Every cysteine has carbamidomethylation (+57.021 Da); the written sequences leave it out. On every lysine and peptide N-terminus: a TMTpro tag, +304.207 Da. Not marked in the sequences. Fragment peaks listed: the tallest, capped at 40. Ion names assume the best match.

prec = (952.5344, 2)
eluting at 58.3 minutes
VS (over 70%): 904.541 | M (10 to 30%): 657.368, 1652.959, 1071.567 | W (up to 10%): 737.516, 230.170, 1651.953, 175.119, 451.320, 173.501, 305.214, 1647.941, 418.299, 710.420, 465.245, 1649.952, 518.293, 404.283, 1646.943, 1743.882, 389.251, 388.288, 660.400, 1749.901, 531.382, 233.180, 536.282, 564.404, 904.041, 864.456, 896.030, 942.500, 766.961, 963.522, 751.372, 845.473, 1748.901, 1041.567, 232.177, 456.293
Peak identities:
451.320: y1+
564.404: y2+
404.283: b1+
660.400: b3+
864.456: y5-NH3+
305.214: intact tag
Rank 1: VQQIYSDSDLK
Confidence: very likely
Mods: only the fixed ones
Calculated monoisotopic mass: 1903.0548 Da
Precursor error: -0.3 ppm
Matched intensity: 9%
Bond coverage: 4 of 10
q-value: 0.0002
Measured neutral mass: 1903.054 Da
Residues the ladder does not order: I4-D9

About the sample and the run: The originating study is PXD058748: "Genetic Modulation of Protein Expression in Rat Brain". Species: Rattus norvegicus. The sample: material: whole brain. The digesting enzyme was trypsin. Instrument: Orbitrap Fusion, HCD.